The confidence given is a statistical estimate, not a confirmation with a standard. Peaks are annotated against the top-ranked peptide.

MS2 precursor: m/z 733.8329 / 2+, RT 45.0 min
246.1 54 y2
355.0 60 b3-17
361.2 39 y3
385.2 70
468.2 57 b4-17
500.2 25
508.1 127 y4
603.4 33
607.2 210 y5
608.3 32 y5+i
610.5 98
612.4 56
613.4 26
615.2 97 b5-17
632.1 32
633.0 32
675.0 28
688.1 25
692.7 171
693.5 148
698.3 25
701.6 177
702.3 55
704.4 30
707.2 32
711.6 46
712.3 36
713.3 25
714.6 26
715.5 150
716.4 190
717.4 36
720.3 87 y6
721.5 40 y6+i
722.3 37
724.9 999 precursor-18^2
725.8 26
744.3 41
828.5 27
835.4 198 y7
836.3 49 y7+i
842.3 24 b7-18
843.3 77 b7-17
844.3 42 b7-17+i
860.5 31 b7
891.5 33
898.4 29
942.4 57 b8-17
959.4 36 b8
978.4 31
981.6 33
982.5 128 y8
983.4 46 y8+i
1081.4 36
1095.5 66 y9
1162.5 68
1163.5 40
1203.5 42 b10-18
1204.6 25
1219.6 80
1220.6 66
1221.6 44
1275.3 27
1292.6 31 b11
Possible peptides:
1. QDQLM(ox)DIVM(ox)DAR 0.99
Calculated monoisotopic mass: 1465.6541 Da | Cleavages seen: 9 of 11 | Observed mass: 1465.651 Da | Stretches of unproven order: Q1-Q3

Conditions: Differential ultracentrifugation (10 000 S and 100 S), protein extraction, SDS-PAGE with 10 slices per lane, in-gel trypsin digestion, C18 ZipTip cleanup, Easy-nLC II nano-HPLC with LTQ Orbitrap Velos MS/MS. Recorded for this sample: run type: fraction series; organism: Methanosaeta and Candidatus Velamenicoccus archaeovorus (enrichment culture); material: cells; medium: methanogenic medium with limonene as carbon source; fraction: gel slice 02. Proteolytic enzyme: trypsin. Acquisition details: instrument LTQ Orbitrap Velos, fragmentation CID. Expect fragment mass errors of up to 0.5 m/z.